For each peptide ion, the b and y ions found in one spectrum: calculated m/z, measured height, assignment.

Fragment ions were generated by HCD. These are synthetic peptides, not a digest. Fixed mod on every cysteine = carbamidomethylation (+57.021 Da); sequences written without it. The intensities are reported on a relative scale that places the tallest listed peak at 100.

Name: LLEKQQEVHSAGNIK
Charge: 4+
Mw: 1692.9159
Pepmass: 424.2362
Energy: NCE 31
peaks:
- 147.1128 | 61 [y(1)],
- 227.1754 | 23 [b(2)],
- 260.1969 | 11 [y(2)],
- 363.6983 | 59 [y(7)++],
- 413.2325 | 26 [y(8)++],
- 431.2613 | 17 [y(4)],
- 435.2400 | 15 [b(7)++],
- 440.9017 | 13 [b(12)+++],
- 446.9090 | 60 [y(12)+++],
- 477.7538 | 12 [y(9)++],
- 478.9160 | 9 [b(13)+++],
- 489.9232 | 52 [y(13)+++],
- 502.2984 | 24 [y(5)],
- 527.6179 | 100 [y(14)+++],
- 541.7831 | 20 [y(10)++],
- 553.3036 | 7 [b(9)++],
- 589.3304 | 89 [y(6)],
- 605.8124 | 32 [y(11)++],
- 660.8489 | 8 [b(12)++],
- 669.8599 | 56 [y(12)++],
- 726.3893 | 39 [y(7)],
- 734.3812 | 22 [y(13)++],
- 825.4577 | 11 [y(8)],
- 954.5003 | 7 [y(9)]

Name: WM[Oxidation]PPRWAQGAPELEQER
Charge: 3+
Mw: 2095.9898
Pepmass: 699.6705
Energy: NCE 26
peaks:
- 175.1190 | 1 [y(1)],
- 334.1220 | 18 [b(2)],
- 432.2201 | 1 [y(3)],
- 450.7247 | 12 [y(7)++],
- 471.2262 | 1 [b(7)++],
- 486.2433 | 1 [y(8)++],
- 535.2554 | 1 [b(8)++],
- 561.2627 | 1 [y(4)],
- 563.7662 | 1 [b(9)++],
- 599.2847 | 5 [b(10)++],
- 674.3468 | 2 [y(5)],
- 712.3324 | 1 [b(12)++],
- 785.3920 | 1 [y(13)++],
- 803.3893 | 1 [y(6)],
- 833.9185 | 3 [y(14)++],
- 882.4448 | 100 [y(15)++],
- 900.4421 | 15 [y(7)],
- 941.4451 | 1 [b(7)],
- 955.9625 | 3 [y(16)++],
- 971.4792 | 1 [y(8)],
- 1028.5007 | 2 [y(9)],
- 1197.5623 | 3 [b(10)]

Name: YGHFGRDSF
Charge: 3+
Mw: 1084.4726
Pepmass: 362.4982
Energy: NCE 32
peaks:
- 166.0863 | 15 [y(1)],
- 253.1133 | 3 [b(4)++],
- 253.1183 | 3 [y(2)],
- 358.1510 | 5 [b(3)],
- 417.1881 | 4 [b(7)++],
- 433.2012 | 17 [y(7)++],
- 460.7041 | 1 [b(8)++],
- 461.7119 | 9 [y(8)++],
- 524.2463 | 2 [y(4)],
- 581.2678 | 62 [y(5)],
- 728.3362 | 100 [y(6)]

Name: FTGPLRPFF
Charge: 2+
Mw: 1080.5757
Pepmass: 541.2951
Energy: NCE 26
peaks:
- 166.0863 | 6 [y(1)],
- 249.1234 | 32 [b(2)],
- 306.1448 | 1 [b(3)],
- 313.1547 | 1 [y(2)],
- 336.6950 | 1 [b(6)++],
- 385.2214 | 1 [b(7)++],
- 388.7263 | 13 [y(6)++],
- 403.1976 | 1 [b(4)],
- 410.2074 | 11 [y(3)],
- 417.2371 | 21 [y(7)++],
- 458.7556 | 4 [b(8)++],
- 467.7609 | 10 [y(8)++],
- 516.2817 | 1 [b(5)],
- 566.3085 | 8 [y(4)],
- 672.3828 | 9 [b(6)],
- 679.3926 | 4 [y(5)],
- 769.4355 | 1 [b(7)],
- 776.4454 | 18 [y(6)],
- 833.4669 | 100 [y(7)],
- 916.5040 | 4 [b(8)],
- 934.5145 | 16 [y(8)]

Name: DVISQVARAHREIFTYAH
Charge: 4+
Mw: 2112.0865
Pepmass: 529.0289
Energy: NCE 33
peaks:
- 156.0768 | 100 [y(1)],
- 215.1026 | 21 [b(2)],
- 227.1139 | 9 [y(2)],
- 328.1867 | 2 [b(3)],
- 390.1772 | 1 [y(3)],
- 415.2187 | 1 [b(4)],
- 491.2566 | 1 [y(12)+++],
- 524.2794 | 2 [y(13)+++],
- 566.9656 | 5 [y(14)+++],
- 575.3128 | 1 [b(15)+++],
- 587.2936 | 1 [y(9)++],
- 595.9763 | 52 [y(15)+++],
- 633.6710 | 96 [y(16)+++],
- 638.2933 | 1 [y(5)],
- 713.3828 | 1 [b(7)],
- 738.4075 | 1 [b(13)++],
- 849.9448 | 1 [y(14)++],
- 893.4608 | 1 [y(15)++]

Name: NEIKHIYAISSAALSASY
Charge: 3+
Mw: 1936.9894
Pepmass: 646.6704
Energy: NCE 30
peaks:
- 182.0812 | 100 [y(1)],
- 244.0928 | 11 [b(2)],
- 269.1132 | 65 [y(2)],
- 340.1503 | 5 [y(3)],
- 357.1768 | 5 [b(3)],
- 427.1823 | 2 [y(4)],
- 449.7427 | 2 [b(7)++],
- 485.2613 | 8 [b(8)++],
- 540.2664 | 2 [y(5)],
- 541.8033 | 9 [b(9)++],
- 585.3193 | 5 [b(10)++],
- 622.3307 | 5 [b(5)],
- 628.8353 | 7 [b(11)++],
- 664.3539 | 28 [b(12)++],
- 699.8724 | 61 [b(13)++],
- 727.3698 | 2 [y(14)++],
- 735.4148 | 6 [b(6)],
- 756.4145 | 11 [b(14)++],
- 791.4172 | 12 [y(15)++],
- 799.9305 | 6 [b(15)++],
- 835.4490 | 2 [b(16)++],
- 878.9650 | 4 [b(17)++],
- 898.4781 | 6 [b(7)],
- 969.5153 | 5 [b(8)],
- 1082.5994 | 6 [b(9)],
- 1398.7375 | 2 [b(13)]

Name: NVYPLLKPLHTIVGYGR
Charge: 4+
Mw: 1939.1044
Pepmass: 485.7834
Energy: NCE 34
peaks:
- 175.1190 | 16 [y(1)],
- 214.1186 | 16 [b(2)],
- 232.1404 | 12 [y(2)],
- 395.2037 | 7 [y(3)],
- 451.7458 | 20 [y(8)++],
- 452.2252 | 81 [y(4)],
- 489.6329 | 4 [y(13)+++],
- 515.9766 | 67 [b(14)+++],
- 521.9838 | 57 [y(14)+++],
- 551.2936 | 100 [y(5)],
- 556.8142 | 32 [y(10)++],
- 570.3310 | 15 [b(15)+++],
- 576.3383 | 14 [y(15)+++],
- 620.8617 | 25 [y(11)++],
- 664.3777 | 37 [y(6)],
- 677.4037 | 28 [y(12)++],
- 733.9457 | 22 [y(13)++],
- 765.4254 | 45 [y(7)],
- 782.4721 | 16 [y(14)++],
- 902.4843 | 9 [y(8)],
- 1015.5684 | 3 [y(9)],
- 1112.6211 | 30 [y(10)]

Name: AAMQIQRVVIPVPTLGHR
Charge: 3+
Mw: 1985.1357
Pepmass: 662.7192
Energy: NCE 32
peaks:
- 143.0815 | 4 [b(2)],
- 175.1190 | 29 [y(1)],
- 274.1220 | 3 [b(3)],
- 340.6956 | 40 [y(6)++],
- 369.1993 | 4 [y(3)],
- 400.2158 | 35 [b(7)++],
- 438.7561 | 5 [y(8)++],
- 449.7500 | 23 [b(8)++],
- 482.2834 | 6 [y(4)],
- 495.2982 | 4 [y(9)++],
- 499.2842 | 8 [b(9)++],
- 515.2646 | 5 [b(5)],
- 555.8262 | 3 [b(10)++],
- 583.3311 | 9 [y(5)],
- 680.3839 | 94 [y(6)],
- 736.4464 | 4 [y(13)++],
- 779.4523 | 13 [y(7)],
- 792.9885 | 6 [y(14)++],
- 799.4243 | 12 [b(7)],
- 857.0178 | 7 [y(15)++],
- 876.5050 | 100 [y(8)],
- 898.4927 | 18 [b(8)],
- 989.5891 | 14 [y(9)],
- 997.5612 | 38 [b(9)],
- 1110.6453 | 27 [b(10)],
- 1306.7664 | 3 [b(12)]

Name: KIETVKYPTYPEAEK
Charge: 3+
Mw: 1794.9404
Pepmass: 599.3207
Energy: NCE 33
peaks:
- 147.1128 | 25 [y(1)],
- 242.1863 | 8 [b(2)],
- 276.1554 | 9 [y(2)],
- 287.1476 | 6 [y(5)++],
- 347.1925 | 25 [y(3)],
- 368.6792 | 2 [y(6)++],
- 371.2289 | 8 [b(3)],
- 431.7553 | 11 [b(7)++],
- 467.7295 | 57 [y(8)++],
- 472.2766 | 6 [b(4)],
- 476.2351 | 6 [y(4)],
- 480.2816 | 2 [b(8)++],
- 530.8055 | 3 [b(9)++],
- 549.2611 | 7 [y(9)++],
- 571.3450 | 22 [b(5)],
- 573.2878 | 100 [y(5)],
- 612.3372 | 3 [b(10)++],
- 613.3086 | 5 [y(10)++],
- 662.8428 | 1 [y(11)++],
- 699.4399 | 14 [b(6)],
- 713.3666 | 2 [y(12)++],
- 725.3848 | 2 [b(12)++],
- 736.3512 | 30 [y(6)],
- 760.9034 | 1 [b(13)++],
- 777.8879 | 9 [y(13)++],
- 825.4247 | 2 [b(14)++],
- 834.4300 | 5 [y(14)++],
- 837.3989 | 22 [y(7)],
- 862.5033 | 8 [b(7)],
- 934.4517 | 59 [y(8)],
- 1060.6038 | 1 [b(9)],
- 1097.5150 | 13 [y(9)],
- 1223.6670 | 2 [b(10)],
- 1225.6100 | 3 [y(10)]

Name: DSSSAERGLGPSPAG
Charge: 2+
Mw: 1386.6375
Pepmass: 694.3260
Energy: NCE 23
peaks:
- 147.0764 | 1 [y(2)],
- 203.0663 | 2 [b(2)],
- 244.1292 | 100 [y(3)],
- 290.0983 | 1 [b(3)],
- 331.1612 | 3 [y(4)],
- 377.1303 | 1 [b(4)],
- 428.2140 | 16 [y(5)],
- 448.1674 | 2 [b(5)],
- 480.7227 | 1 [b(10)++],
- 485.2354 | 44 [y(6)],
- 506.2645 | 1 [y(11)++],
- 529.2491 | 2 [b(11)++],
- 549.7805 | 3 [y(12)++],
- 572.7651 | 6 [b(12)++],
- 577.2100 | 1 [b(6)],
- 593.2966 | 6 [y(13)++],
- 598.3195 | 3 [y(7)],
- 621.2914 | 8 [b(13)++],
- 636.8126 | 1 [y(14)++],
- 655.3409 | 5 [y(8)],
- 656.8101 | 24 [b(14)++],
- 733.3111 | 7 [b(7)],
- 790.3326 | 2 [b(8)],
- 811.4421 | 4 [y(9)],
- 903.4166 | 40 [b(9)],
- 940.4847 | 7 [y(10)],
- 960.4381 | 16 [b(10)],
- 1011.5218 | 4 [y(11)],
- 1057.4908 | 1 [b(11)],
- 1098.5538 | 3 [y(12)],
- 1144.5229 | 46 [b(12)],
- 1185.5858 | 1 [y(13)]

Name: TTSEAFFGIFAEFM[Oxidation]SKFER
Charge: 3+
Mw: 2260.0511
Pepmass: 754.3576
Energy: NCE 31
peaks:
- 175.1190 | 16 [y(1)],
- 203.1026 | 24 [b(2)],
- 451.2299 | 19 [y(3)],
- 580.7739 | 20 [y(9)++],
- 654.3081 | 50 [y(10)++],
- 666.3569 | 18 [y(5)],
- 710.8501 | 17 [y(11)++],
- 739.3608 | 86 [y(12)++],
- 812.8951 | 81 [y(13)++],
- 813.3923 | 100 [y(6)],
- 886.4293 | 69 [y(14)++],
- 921.9478 | 23 [y(15)++],
- 960.4608 | 31 [y(7)],
- 1029.9851 | 19 [y(17)++],
- 1089.5034 | 22 [y(8)],
- 1160.5405 | 39 [y(9)],
- 1307.6089 | 52 [y(10)],
- 1477.7144 | 19 [y(12)]

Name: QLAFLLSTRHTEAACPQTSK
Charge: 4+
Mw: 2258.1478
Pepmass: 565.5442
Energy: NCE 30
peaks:
- 147.1128 | 20 [y(1)],
- 234.1448 | 6 [y(2)],
- 242.1499 | 7 [b(2)],
- 280.6556 | 22 [y(5)++],
- 313.1870 | 4 [b(3)],
- 335.1925 | 16 [y(3)],
- 360.6709 | 6 [y(6)++],
- 463.2511 | 5 [y(4)],
- 513.9474 | 3 [b(14)+++],
- 560.3038 | 100 [y(5)],
- 562.9458 | 7 [y(15)+++],
- 600.6404 | 7 [y(16)+++],
- 649.6633 | 9 [y(17)+++],
- 673.3423 | 25 [y(18)+++],
- 711.0370 | 5 [y(19)+++],
- 720.3345 | 19 [y(6)],
- 743.8570 | 8 [y(13)++],
- 770.4175 | 9 [b(14)++],
- 787.3730 | 32 [y(14)++],
- 791.3716 | 30 [y(7)],
- 843.9150 | 21 [y(15)++],
- 862.4088 | 9 [y(8)],
- 900.4571 | 8 [y(16)++]

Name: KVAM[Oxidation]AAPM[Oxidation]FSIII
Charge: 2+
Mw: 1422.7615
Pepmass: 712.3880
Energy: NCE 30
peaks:
- 132.1019 | 16 [y(1)],
- 245.1860 | 100 [y(2)],
- 343.1887 | 22 [b(7)++],
- 416.7064 | 92 [b(8)++],
- 490.2406 | 45 [b(9)++],
- 533.7567 | 73 [b(10)++],
- 588.3174 | 84 [b(6)],
- 590.2986 | 32 [b(11)++],
- 832.4056 | 49 [b(8)],
- 1066.5060 | 54 [b(10)],
- 1179.5901 | 82 [b(11)]

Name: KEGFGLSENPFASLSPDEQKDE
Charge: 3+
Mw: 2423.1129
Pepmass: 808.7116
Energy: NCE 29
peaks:
- 148.0604 | 9 [y(1)],
- 258.1448 | 4 [b(2)],
- 263.0874 | 15 [y(2)],
- 391.1823 | 39 [y(3)],
- 430.6852 | 48 [y(7)++],
- 462.2347 | 6 [b(4)],
- 474.2013 | 21 [y(8)++],
- 481.7325 | 9 [b(9)++],
- 519.2409 | 18 [y(4)],
- 530.2589 | 22 [b(10)++],
- 574.2593 | 3 [y(10)++],
- 603.7931 | 5 [b(11)++],
- 632.3402 | 19 [b(6)],
- 639.3117 | 10 [b(12)++],
- 648.2835 | 16 [y(5)],
- 682.8277 | 7 [b(13)++],
- 683.3121 | 16 [y(12)++],
- 719.3723 | 8 [b(7)],
- 763.3104 | 17 [y(6)],
- 848.4149 | 10 [b(8)],
- 860.3632 | 100 [y(7)],
- 947.3953 | 84 [y(8)],
- 962.4578 | 59 [b(9)],
- 1060.4794 | 10 [y(9)],
- 1147.5114 | 20 [y(10)],
- 1148.5162 | 28 [y(21)++],
- 1206.5790 | 5 [b(11)],
- 1218.5485 | 12 [y(11)],
- 1277.6161 | 6 [b(12)]